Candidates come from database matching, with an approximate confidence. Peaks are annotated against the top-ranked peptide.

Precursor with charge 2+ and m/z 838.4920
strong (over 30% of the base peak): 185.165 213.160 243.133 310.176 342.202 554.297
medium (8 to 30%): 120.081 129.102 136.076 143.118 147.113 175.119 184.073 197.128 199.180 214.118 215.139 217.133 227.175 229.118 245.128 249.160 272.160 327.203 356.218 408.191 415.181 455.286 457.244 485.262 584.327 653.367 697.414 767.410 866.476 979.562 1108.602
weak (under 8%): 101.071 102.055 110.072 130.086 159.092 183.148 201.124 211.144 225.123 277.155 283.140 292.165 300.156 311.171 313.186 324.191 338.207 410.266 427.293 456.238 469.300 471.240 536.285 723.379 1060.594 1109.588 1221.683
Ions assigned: y1 = 147.11, y2 = 310.18, y3 = 457.24, y4 = 554.30, y5 = 653.37, y6 = 767.41, y7 = 866.48, y8 = 979.56, y9 = 1108.60, y10 = 1221.68, b2 = 213.16, b3 = 342.20, b4 = 455.29, b6 = 697.41, y1-H2O = 129.10, y1-NH3 = 130.09, y2-H2O = 292.17, y4-H2O = 536.29, b3-H2O = 324.19, a2 = 185.17, a4 = 427.29, internal VP = 197.13, internal IL-CO = 199.18, internal VE-CO = 201.12, internal VN = 214.12, internal EI-CO = 215.14, internal PF-CO = 217.13, internal EI-H2O = 225.12, internal IL = 227.18, internal VE = 229.12, internal EI = 243.13, internal PF = 245.13, internal NVP = 311.17, internal VNV = 313.19, internal IVN = 327.20, internal EIL-H2O = 338.21, internal EIL = 356.22, internal PFY = 408.19, internal ILEI = 469.30, internal EILE = 485.26, imm(E) = 102.06, imm(F) = 120.08, imm(Y) = 136.08
Peptide matches:
1) IVEILEIVNVPFYK (confidence 99%)
Elemental formula: C82H130N16O21
Calculated mass: 1674.9596 Da
Precursor mass error: +5.8 ppm
Share of listed intensity explained: 81%
Bonds covered: 12 of 13
Taxon: Neurospora crassa
Measured neutral mass: 1674.969 Da

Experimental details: Organism(s): Neurospora crassa. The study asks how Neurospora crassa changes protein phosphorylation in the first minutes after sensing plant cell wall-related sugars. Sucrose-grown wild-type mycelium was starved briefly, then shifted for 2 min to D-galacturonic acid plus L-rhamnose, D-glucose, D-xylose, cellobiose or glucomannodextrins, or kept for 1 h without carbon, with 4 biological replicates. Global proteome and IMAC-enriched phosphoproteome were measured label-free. Recorded for this sample: strain: FGSC 2489; genotype: wild type; medium: Vogel's salts, pre-grown on 2% sucrose; treatment: glucomannodextrins; dose: 2 mM; time: 2 minute. Proteins were proteolysed with trypsin. Instrument for these spectra: Q Exactive.